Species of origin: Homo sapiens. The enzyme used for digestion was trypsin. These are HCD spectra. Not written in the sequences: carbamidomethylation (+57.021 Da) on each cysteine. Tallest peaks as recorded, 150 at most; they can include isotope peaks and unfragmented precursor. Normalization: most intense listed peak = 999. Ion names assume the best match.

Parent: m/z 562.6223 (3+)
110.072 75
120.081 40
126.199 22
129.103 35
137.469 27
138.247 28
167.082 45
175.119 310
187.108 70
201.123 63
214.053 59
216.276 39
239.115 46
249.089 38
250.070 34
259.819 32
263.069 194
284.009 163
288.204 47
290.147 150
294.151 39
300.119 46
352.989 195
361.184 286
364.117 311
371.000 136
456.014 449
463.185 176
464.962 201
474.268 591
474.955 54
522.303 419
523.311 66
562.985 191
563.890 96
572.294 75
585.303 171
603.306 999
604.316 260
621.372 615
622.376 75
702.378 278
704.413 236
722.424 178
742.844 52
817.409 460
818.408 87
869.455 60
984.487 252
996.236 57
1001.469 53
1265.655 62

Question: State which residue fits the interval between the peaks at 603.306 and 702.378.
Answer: Spacing 99.072 -> valine (V), residue mass 99.068.

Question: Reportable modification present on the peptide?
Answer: Yes (oxidation on M8).

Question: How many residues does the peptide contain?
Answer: The peptide has 15 residues.

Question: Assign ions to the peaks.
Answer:
y1 +R	175.119
y2 +D	290.147
y3 +A	361.184
y4 +L	474.268
y5 +E	603.306
y6 +V	702.378
y7 +D	817.409
b2 +HT	239.115
b5 +LGL	522.303
b6 +V	621.372
b7 +T	722.424
b8 +M(+15.99)	869.455
b9 +D	984.487
y5-H2O	585.303
b7-H2O	704.413
internal VT	201.123
internal TM(+15.99)	249.089
internal M(+15.99)D	263.069
internal TM(+15.99)D	364.117
internal VTM(+15.99)D	463.185
imm H	110.072
b5 13C	523.311
b6 13C	622.376
y7 13C	818.408

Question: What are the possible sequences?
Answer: HTLGLVTM(+15.99)DVELADR (near certain, 99%)

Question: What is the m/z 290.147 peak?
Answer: The annotation at m/z 290.147 is y2, which stands for the last 2 residues (DR), charge 1+.

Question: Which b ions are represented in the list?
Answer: b2, b5, b6, b7, b8 and b9.

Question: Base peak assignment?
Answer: The ion observed at m/z 603.306 is y5. It represents the last 5 residues (ELADR), charge 1+.